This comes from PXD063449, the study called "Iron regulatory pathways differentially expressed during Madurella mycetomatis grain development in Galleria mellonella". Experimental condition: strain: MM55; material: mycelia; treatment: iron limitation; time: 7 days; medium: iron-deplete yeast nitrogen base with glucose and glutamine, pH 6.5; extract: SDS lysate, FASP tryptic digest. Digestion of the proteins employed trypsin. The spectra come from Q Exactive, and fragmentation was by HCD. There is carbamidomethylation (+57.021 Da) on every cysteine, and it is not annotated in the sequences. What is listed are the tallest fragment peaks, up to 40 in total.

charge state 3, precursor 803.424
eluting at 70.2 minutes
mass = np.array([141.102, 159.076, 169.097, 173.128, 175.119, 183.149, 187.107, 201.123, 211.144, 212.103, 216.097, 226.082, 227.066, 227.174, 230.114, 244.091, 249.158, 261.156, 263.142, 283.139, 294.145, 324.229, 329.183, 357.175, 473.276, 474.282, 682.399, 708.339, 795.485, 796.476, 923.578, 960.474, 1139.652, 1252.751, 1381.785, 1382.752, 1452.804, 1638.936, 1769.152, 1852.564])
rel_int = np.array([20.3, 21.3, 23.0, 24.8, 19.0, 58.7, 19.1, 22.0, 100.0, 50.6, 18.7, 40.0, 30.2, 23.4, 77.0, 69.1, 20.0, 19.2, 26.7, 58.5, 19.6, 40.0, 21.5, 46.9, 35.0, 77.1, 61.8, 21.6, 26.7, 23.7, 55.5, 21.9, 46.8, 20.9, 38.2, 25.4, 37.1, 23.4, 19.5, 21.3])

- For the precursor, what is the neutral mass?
  2407.250 Da, i.e. (m/z − 1.00728) × 3.

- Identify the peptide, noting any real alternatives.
  QDLPNAMSVAEITDKLGLHSLR
Conf.: 0.99

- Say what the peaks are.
  y1 at 175.119 | a2 at 216.097 | b2-H2O at 226.082 | b2-NH3 at 227.066 | b2 at 244.091 | int PNA at 283.139 | a3 at 329.183 | b3 at 357.175 | y6 at 682.399 | y7 at 795.485 | y8 at 923.578 | y10 at 1139.652 | y11 at 1252.751 | y12 at 1381.785 | y13 at 1452.804 | y15 at 1638.936

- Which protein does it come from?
  ADP-ribosylation factor (MMYC01_203001, A0A175W7B7), residues 131 to 152.

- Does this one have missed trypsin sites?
  1, on the C-terminal side of K15.